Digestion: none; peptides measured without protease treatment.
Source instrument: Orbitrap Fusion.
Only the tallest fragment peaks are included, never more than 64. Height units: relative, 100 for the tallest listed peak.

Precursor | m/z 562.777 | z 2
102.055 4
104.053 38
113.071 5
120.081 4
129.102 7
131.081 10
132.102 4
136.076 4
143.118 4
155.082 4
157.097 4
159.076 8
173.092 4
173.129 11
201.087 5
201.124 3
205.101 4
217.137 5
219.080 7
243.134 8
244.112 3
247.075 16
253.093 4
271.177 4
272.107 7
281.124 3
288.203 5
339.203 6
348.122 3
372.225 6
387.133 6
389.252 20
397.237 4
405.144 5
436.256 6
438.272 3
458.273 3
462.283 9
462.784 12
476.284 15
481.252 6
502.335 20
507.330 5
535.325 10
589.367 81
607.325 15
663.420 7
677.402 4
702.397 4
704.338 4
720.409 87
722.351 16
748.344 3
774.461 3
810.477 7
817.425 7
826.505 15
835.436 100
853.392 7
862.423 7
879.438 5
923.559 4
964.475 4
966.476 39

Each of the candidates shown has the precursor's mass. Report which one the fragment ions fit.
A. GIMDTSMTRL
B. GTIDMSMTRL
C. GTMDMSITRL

It is C, GTMDMSITRL.

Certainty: 99%
Ion assignments:
104.053,imm. M
131.081,a2
132.102,y1
159.076,b2
173.129,int(SI-CO)
201.124,int(SI)
219.080,int(MS)
247.075,int(MD)
271.177,y2-NH3
272.107,b3-H2O
288.203,y2
348.122,int(TMD)
372.225,y3-NH3
387.133,b4-H2O
389.252,y3
405.144,b4
458.273,int(SITR)
502.335,y4
589.367,y5
702.397,y6-H2O
720.409,y6
817.425,y7-H2O
835.436,y7
966.476,y8